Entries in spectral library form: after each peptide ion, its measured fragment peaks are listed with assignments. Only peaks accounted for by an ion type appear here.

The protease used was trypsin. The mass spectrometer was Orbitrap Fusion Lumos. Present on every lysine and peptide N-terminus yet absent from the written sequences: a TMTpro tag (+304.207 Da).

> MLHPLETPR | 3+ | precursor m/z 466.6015
peak 110.071 / 666 <H immonium>
peak 183.149 / 195 <internal PL-CO>
peak 211.144 / 73 <internal PL>
peak 235.119 / 19 <internal HP>
peak 251.151 / 24 <internal LH>
peak 255.145 / 178 <y2-NH3>
peak 272.171 / 66 <y2>
peak 305.214 / 122 <whole tag>
peak 340.187 / 56 <internal PLE>
peak 343.704 / 75 <b3^2>
peak 356.702 / 247 <y6^2>
peak 373.219 / 193 <y3>
peak 408.259 / 121 <a1>
peak 436.255 / 883 <b1>
peak 484.252 / 83 <y4-H2O>
peak 502.261 / 432 <y4>
peak 521.343 / 162 <a2>
peak 549.339 / 943 <b2>
peak 615.345 / 581 <y5>
peak 658.402 / 173 <a3>
peak 686.398 / 192 <b3>
peak 694.387 / 45 <y6-H2O>
peak 712.398 / 999 <y6>
peak 849.454 / 93 <y7>
peak 962.544 / 47 <y8>
Estimated confidence: very high, 99%

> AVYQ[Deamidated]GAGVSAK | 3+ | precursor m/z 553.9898
peak 136.075 / 175 <Y immonium>
peak 226.118 / 70 <internal GVS-H2O>
peak 244.129 / 50 <internal GVS>
peak 293.113 / 47 <internal YQ[Deamidated]>
peak 305.215 / 87 <whole tag>
peak 376.251 / 237 <b1>
peak 451.320 / 766 <y1>
peak 475.320 / 589 <b2>
peak 522.357 / 418 <y2>
peak 609.389 / 999 <y3>
peak 638.383 / 551 <b3>
peak 708.452 / 37 <y4>
peak 739.432 / 33 <a4>
peak 765.479 / 82 <y5>
peak 767.424 / 200 <b4>
peak 796.449 / 30 <a5>
peak 806.437 / 76 <b5-H2O>
peak 824.447 / 498 <b5>
peak 867.490 / 83 <a6>
peak 895.484 / 197 <b6>
peak 952.502 / 571 <b7>
Estimated confidence: very high, 99%

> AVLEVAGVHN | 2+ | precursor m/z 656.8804
peak 110.071 / 913 <H immonium>
peak 237.134 / 50 <internal VH>
peak 252.109 / 90 <y2-H2O>
peak 253.093 / 99 <y2-NH3>
peak 270.119 / 723 <y2>
peak 305.215 / 88 <whole tag>
peak 348.257 / 68 <a1>
peak 376.251 / 250 <b1>
peak 408.200 / 61 <y4-H2O>
peak 426.210 / 111 <y4>
peak 447.325 / 53 <a2>
peak 475.320 / 303 <b2>
peak 497.245 / 83 <y5>
peak 588.403 / 240 <b3>
peak 647.872 / 105 <precursor-H2O^2>
peak 648.362 / 78 <precursor-NH3^2>
peak 689.455 / 85 <a4>
peak 717.445 / 940 <b4>
peak 816.512 / 416 <b5>
peak 887.551 / 286 <b6>
peak 944.571 / 999 <b7>
peak 1015.647 / 126 <a8>
peak 1043.644 / 323 <b8>
Estimated confidence: very high, 99%